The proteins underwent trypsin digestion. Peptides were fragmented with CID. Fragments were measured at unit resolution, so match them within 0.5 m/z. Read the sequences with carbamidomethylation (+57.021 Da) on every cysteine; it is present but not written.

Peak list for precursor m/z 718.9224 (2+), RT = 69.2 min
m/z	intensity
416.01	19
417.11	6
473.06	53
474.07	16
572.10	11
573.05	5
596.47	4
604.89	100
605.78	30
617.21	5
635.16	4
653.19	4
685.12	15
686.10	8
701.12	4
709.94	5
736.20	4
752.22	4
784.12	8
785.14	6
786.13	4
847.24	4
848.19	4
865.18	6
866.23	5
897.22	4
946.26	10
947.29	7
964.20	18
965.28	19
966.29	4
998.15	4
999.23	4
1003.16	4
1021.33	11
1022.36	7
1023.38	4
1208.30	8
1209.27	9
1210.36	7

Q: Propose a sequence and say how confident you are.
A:
- EVPLTLVLVGPDGK - almost certain

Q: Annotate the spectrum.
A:
mz,ion
416.01,y4
473.06,y5
572.10,y6
685.12,y7
784.12,y8
897.22,y9
604.89,y12(2+)
653.19,b6
752.22,b7
865.18,b8
964.20,b9
1021.33,b10
635.16,b6-H2O
847.24,b8-H2O
946.26,b9-H2O
417.11,y4+i
474.07,y5+i
573.05,y6+i
686.10,y7+i
947.29,b9-H2O+i
1022.36,b10+i